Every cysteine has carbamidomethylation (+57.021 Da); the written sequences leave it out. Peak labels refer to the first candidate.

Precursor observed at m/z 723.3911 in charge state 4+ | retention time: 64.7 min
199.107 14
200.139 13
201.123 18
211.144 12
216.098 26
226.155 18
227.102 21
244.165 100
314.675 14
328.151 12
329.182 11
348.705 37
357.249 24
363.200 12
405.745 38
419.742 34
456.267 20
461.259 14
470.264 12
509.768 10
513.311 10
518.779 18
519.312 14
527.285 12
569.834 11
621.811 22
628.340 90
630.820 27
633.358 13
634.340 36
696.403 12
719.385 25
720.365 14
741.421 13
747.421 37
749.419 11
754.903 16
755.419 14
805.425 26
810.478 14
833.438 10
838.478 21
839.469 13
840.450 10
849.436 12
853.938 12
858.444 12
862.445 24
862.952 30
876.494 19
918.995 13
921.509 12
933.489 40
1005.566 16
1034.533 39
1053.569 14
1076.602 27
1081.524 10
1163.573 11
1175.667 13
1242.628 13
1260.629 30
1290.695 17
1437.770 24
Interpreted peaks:
internal PL 211.144
internal TN 216.098
y2-H2O 226.155
y2 244.165
b5++ 314.675
internal LTN 329.182
y3 357.249
b6++ 363.200
b7++ 419.742
b12+++ 461.259
b8++ 470.264
b4 513.311
b9-NH3++ 518.779
b9++ 527.285
b5 628.340
y12++ 719.385
y13++ 754.903
y14++ 805.425
a7 810.478
b7 838.478
b15-NH3++ 849.436
y15-NH3++ 853.938
y15++ 862.445
y15++ isotope 862.952
y16++ 918.995
b8-H2O 921.509
y8 1005.566
b9 1053.569
y9 1076.602
y10 1175.667
y11 1290.695
y12 1437.770
Plausible peptides:
1) LRKDDPLTNLNTAFDVAEKYLDIPK picked at isotope +1 | probable
Modifications: none | Molecular formula: C130H209N33O41 | Theoretical neutral mass: 2888.5284 Da | Share of listed intensity explained: 54% | Cleavages seen: 16 of 24 | Taxon: Homo sapiens | Order not shown by the fragments: L1-D4, E18-D22, P24-K25

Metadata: The sample was sourced from Homo sapiens. Extracellular vesicles isolated from macrophage culture supernatants, digested and analysed by LC-MS/MS on a Q Exactive. The digest was prepared with trypsin. These are HCD spectra.